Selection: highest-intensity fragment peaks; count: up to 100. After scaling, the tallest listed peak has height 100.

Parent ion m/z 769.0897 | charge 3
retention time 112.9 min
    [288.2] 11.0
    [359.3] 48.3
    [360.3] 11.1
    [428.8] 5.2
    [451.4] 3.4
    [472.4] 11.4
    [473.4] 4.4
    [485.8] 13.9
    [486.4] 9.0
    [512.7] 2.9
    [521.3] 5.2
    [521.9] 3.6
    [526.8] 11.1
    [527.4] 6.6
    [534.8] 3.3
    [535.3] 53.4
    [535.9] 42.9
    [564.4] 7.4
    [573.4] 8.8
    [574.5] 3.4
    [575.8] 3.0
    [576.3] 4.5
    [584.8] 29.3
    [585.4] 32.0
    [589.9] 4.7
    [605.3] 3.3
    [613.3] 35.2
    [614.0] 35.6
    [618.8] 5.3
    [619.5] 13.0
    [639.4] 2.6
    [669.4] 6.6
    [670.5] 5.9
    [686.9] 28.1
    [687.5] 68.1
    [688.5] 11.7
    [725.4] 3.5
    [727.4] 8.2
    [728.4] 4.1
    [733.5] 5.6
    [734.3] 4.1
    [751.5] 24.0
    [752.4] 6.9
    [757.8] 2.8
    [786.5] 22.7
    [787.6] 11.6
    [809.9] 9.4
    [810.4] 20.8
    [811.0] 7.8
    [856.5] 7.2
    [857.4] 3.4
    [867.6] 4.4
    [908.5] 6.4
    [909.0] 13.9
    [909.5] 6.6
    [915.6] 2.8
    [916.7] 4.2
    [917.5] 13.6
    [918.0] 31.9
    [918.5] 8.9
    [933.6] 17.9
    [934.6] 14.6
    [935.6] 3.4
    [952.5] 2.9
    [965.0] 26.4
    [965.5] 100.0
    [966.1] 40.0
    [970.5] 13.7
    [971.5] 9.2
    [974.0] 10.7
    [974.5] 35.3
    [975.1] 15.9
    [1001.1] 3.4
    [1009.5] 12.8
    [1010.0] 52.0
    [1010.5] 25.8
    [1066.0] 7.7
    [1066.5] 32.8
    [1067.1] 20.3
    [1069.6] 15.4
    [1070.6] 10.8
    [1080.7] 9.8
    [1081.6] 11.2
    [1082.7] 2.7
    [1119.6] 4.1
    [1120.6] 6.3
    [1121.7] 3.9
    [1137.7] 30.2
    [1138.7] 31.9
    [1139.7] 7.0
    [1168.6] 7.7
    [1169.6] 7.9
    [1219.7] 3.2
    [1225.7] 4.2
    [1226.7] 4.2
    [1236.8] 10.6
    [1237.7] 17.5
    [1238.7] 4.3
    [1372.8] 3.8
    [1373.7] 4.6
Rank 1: (tmtpro)-TSAYENVVGFFVNTLALR
Certainty: 0.99
Alternatives: n/a
Chemical formula: C100[13C]7H166N24[15N]2O30 | Matched intensity: 51% | Bond coverage: 15 of 17 | Protein: Carrier domain-containing protein (KY5_2298c, A0A291Q723) | Protein positions: 1237-1254 | Organism: Streptomyces formicae | Measured neutral mass: 2304.247 Da
Assigned peaks: y2 (288.2), y3 (359.3), y4 (472.4), y5 (573.4), y6 (687.5), y7 (786.5), y8 (933.6), y9 (1080.7), y10 (1137.7), y11 (1236.8), y11²⁺ (618.8), y13²⁺ (725.4), b3 (564.4), b4 (727.4), b5 (856.5), b6 (970.5), b6²⁺ (485.8), b7 (1069.6), b7²⁺ (535.3), b8 (1168.6), b8²⁺ (584.8), b9 (1225.7), b9²⁺ (613.3), b10 (1372.8), b10²⁺ (686.9), b12²⁺ (810.4), b14²⁺ (917.5), b15²⁺ (974.0), b16²⁺ (1010.0), b17²⁺ (1066.5), y6-H2O (669.4), y8-H2O (915.6), y10-H2O (1119.6), y10-NH3 (1120.6), y11-NH3 (1219.7), b6-H2O (952.5), b11-H2O²⁺ (751.5), b14-H2O²⁺ (908.5), y3 13C (360.3), y4 13C (473.4), y5 13C (574.5), y6 13C (688.5), b4 13C (728.4), y7 13C (787.6), b5 13C (857.4), b6 13C (971.5), b7 13C (1070.6), y10-NH3 13C (1121.7)

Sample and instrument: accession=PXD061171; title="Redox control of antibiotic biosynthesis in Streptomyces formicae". The sample originates from Streptomyces formicae. Experimental condition: material: whole-cell biomass; medium: SFM agar; time: 5 days growth. Proteins were digested with trypsin. Spectra were acquired by CID fragmentation; the instrument was Orbitrap Eclipse. Fragment m/z values are accurate only to about 0.5.